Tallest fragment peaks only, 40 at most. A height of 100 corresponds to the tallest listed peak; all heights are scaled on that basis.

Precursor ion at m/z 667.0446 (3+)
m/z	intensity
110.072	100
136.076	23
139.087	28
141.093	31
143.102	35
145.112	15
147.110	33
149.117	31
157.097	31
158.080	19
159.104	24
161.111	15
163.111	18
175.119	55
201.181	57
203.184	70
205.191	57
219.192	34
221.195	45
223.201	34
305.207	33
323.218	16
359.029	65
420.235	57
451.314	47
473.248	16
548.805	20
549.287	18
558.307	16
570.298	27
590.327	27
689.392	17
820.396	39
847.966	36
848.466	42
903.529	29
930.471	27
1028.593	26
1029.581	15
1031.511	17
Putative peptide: [+304.2054]-DEK[+304.2054]DTLVSQLSR
Match confidence: very strong
Also possible: none in contention
Precursor error: -4.4 ppm; Intensity explained: 17%; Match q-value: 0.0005; Termini: one end was not made by the enzyme; Order not fixed by the main ion series: K3-D4, T5-L6, S8-S11
Explained peaks: y1 (175.119), b1 (420.235), b4 2+ (548.805), b2 (549.287), y5 (590.327), y6 (689.392), y8 (903.529)

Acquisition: Sampled organism(s): Sus scrofa domesticus. Recorded for this sample: run type: fraction series; strain: Duroc x Landrace x Large White crossbred; material: longissimus dorsi skeletal muscle; multiplexed diets: control (1.31% lysine), lysine deficiency (0.83% lysine), lysine rescue, pooled reference; fraction: 12. Digest: trypsin. MS instrument: Orbitrap Fusion | fragmentation: HCD.